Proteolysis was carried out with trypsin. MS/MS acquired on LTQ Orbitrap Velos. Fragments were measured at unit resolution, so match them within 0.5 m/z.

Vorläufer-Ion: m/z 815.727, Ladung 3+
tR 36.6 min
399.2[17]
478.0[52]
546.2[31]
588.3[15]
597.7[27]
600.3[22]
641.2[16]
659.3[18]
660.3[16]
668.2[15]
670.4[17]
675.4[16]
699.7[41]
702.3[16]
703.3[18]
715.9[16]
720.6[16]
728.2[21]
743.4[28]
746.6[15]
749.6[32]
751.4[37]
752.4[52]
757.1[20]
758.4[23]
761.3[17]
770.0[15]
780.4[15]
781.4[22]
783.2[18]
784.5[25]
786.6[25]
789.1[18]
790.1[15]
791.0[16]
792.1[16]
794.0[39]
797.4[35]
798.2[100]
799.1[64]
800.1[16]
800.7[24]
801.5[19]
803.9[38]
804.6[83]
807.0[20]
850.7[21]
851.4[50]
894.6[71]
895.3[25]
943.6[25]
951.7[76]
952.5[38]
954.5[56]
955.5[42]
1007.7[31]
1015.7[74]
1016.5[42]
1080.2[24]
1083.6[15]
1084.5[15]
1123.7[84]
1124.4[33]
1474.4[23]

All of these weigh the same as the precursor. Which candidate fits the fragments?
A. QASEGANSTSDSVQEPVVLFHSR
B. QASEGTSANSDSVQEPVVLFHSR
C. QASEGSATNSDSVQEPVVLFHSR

It's A: QASEGANSTSDSVQEPVVLFHSR. Matched b and y ions per candidate: 16 for A, 13 for B and 14 for C.

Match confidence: almost certain
Labelled peaks:
| m/z | ion |
|---|---|
| 399.2 | y3+ |
| 478.0 | y8++ |
| 546.2 | y4+ |
| 641.2 | b7-NH3+ or y5-H2O+ |
| 659.3 | y5+ |
| 699.7 | y12++ |
| 720.6 | y20+++ |
| 728.2 | b8-NH3+ |
| 746.6 | b15++ |
| 749.6 | y21+++ |
| 757.1 | y13++ |
| 758.4 | y6+ |
| 800.7 | y14++ |
| 851.4 | y15++ |
| 894.6 | y16++ |
| 951.7 | y17++ |
| 954.5 | y8+ |
| 955.5 | y8+ 13C |
| 1015.7 | y19++ |
| 1080.2 | y20++ |
| 1083.6 | y9+ |
| 1123.7 | y21++ |